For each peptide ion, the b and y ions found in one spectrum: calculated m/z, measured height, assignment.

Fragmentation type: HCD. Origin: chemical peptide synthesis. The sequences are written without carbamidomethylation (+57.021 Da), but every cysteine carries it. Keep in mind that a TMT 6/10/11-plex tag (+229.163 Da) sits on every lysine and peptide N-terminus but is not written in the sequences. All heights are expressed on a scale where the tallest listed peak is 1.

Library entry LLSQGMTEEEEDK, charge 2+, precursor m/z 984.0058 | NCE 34
m/z 343.254 h 0.65 ion b1
m/z 376.276 h 1.00 ion y1
m/z 456.338 h 0.50 ion b2
m/z 491.303 h 0.20 ion y2
m/z 543.370 h 0.26 ion b3
m/z 620.345 h 0.17 ion y3
m/z 671.429 h 0.24 ion b4
m/z 728.450 h 0.16 ion b5
m/z 749.388 h 0.17 ion y4
m/z 859.491 h 0.17 ion b6
m/z 878.430 h 0.16 ion y5
m/z 960.539 h 0.10 ion b7
m/z 1007.473 h 0.09 ion y6
m/z 1089.581 h 0.11 ion b8
m/z 1108.521 h 0.15 ion y7
m/z 1218.624 h 0.08 ion b9
m/z 1239.561 h 0.06 ion y8
m/z 1296.583 h 0.23 ion y9
m/z 1347.666 h 0.08 ion b10
m/z 1424.641 h 0.07 ion y10
m/z 1476.709 h 0.06 ion b11
m/z 1511.673 h 0.20 ion y11
m/z 1591.736 h 0.19 ion b12
m/z 1624.757 h 0.09 ion y12

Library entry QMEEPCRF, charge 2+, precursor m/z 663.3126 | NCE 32
m/z 166.086 h 0.05 ion y1
m/z 322.187 h 0.05 ion y2
m/z 358.229 h 0.33 ion b1
m/z 482.218 h 0.01 ion y3
m/z 489.269 h 0.16 ion b2
m/z 579.271 h 0.68 ion y4
m/z 580.773 h 0.30 ion b7^2
m/z 618.312 h 0.50 ion b3
m/z 708.313 h 0.20 ion y5
m/z 747.354 h 1.00 ion b4
m/z 837.356 h 0.09 ion y6
m/z 844.407 h 0.03 ion b5
m/z 968.396 h 0.21 ion y7
m/z 1004.438 h 0.08 ion b6

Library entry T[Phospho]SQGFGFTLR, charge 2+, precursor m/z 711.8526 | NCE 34
m/z 175.119 h 1.00 ion y1
m/z 288.203 h 0.20 ion y2
m/z 389.251 h 0.11 ion y3
m/z 411.184 h 0.52 ion b1
m/z 498.216 h 0.05 ion b2
m/z 536.319 h 0.06 ion y4
m/z 593.341 h 0.25 ion y5
m/z 740.409 h 0.13 ion y6
m/z 797.430 h 0.40 ion y7
m/z 830.365 h 0.09 ion b5
m/z 887.386 h 0.11 ion b6
m/z 925.489 h 0.22 ion y8
m/z 1012.521 h 0.89 ion y9
m/z 1034.455 h 0.08 ion b7

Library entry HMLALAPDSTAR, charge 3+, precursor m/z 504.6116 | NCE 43
m/z 175.119 h 0.28 ion y1
m/z 184.118 h 0.02 ion b1^2
m/z 246.156 h 0.04 ion y2
m/z 249.638 h 0.17 ion b2^2
m/z 306.180 h 0.33 ion b3^2
m/z 323.661 h 0.16 ion y6^2
m/z 341.699 h 0.23 ion b4^2
m/z 347.204 h 0.08 ion y3
m/z 367.229 h 1.00 ion b1
m/z 434.236 h 0.76 ion y4
m/z 498.270 h 0.96 ion b2
m/z 549.263 h 0.67 ion y5
m/z 611.354 h 0.62 ion b3
m/z 646.315 h 0.49 ion y6
m/z 682.391 h 0.70 ion b4
m/z 717.353 h 0.07 ion y7
m/z 795.475 h 0.07 ion b5
m/z 830.437 h 0.03 ion y8
m/z 901.474 h 0.03 ion y9

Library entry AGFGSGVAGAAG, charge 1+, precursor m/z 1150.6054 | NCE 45
m/z 147.076 h 0.04 ion y2
m/z 301.207 h 0.99 ion b1
m/z 358.229 h 1.00 ion b2
m/z 505.297 h 0.39 ion b3
m/z 562.319 h 0.38 ion b4
m/z 649.351 h 0.36 ion b5
m/z 706.372 h 0.34 ion b6
m/z 805.441 h 0.07 ion b7
m/z 876.478 h 0.03 ion b8
m/z 933.499 h 0.02 ion b9

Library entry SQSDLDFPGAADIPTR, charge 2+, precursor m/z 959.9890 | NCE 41
m/z 175.119 h 0.35 ion y1
m/z 276.167 h 0.03 ion y2
m/z 317.202 h 0.23 ion b1
m/z 373.219 h 0.32 ion y3
m/z 445.261 h 0.15 ion b2
m/z 486.303 h 1.00 ion y4
m/z 532.293 h 0.07 ion b3
m/z 601.330 h 0.04 ion y5
m/z 647.320 h 0.49 ion b4
m/z 743.405 h 0.02 ion y7
m/z 760.404 h 0.06 ion b5
m/z 800.426 h 0.03 ion y8
m/z 875.431 h 0.55 ion b6
m/z 897.479 h 0.10 ion y9
m/z 1022.499 h 0.10 ion b7
m/z 1044.547 h 0.19 ion y10
m/z 1159.574 h 0.02 ion y11
m/z 1176.573 h 0.01 ion b9
m/z 1272.658 h 0.03 ion y12
m/z 1433.675 h 0.02 ion b12

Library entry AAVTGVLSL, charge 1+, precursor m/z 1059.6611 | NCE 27
m/z 301.207 h 0.11 ion b1
m/z 332.218 h 0.01 ion y3
m/z 372.244 h 0.21 ion b2
m/z 471.313 h 0.54 ion b3
m/z 572.361 h 0.35 ion b4
m/z 589.356 h 0.02 ion y6
m/z 629.382 h 0.32 ion b5
m/z 688.424 h 0.01 ion y7
m/z 728.450 h 1.00 ion b6
m/z 759.461 h 0.02 ion y8
m/z 841.534 h 0.90 ion b7
m/z 928.567 h 0.42 ion b8

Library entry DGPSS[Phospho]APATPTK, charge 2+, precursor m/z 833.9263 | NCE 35
m/z 345.197 h 0.51 ion b1
m/z 376.276 h 0.47 ion y1
m/z 402.219 h 0.26 ion b2
m/z 499.271 h 0.08 ion b3
m/z 574.376 h 1.00 ion y3
m/z 586.303 h 0.15 ion b4
m/z 675.424 h 0.24 ion y4
m/z 746.461 h 0.06 ion y5
m/z 843.514 h 0.65 ion y6
m/z 914.551 h 0.26 ion y7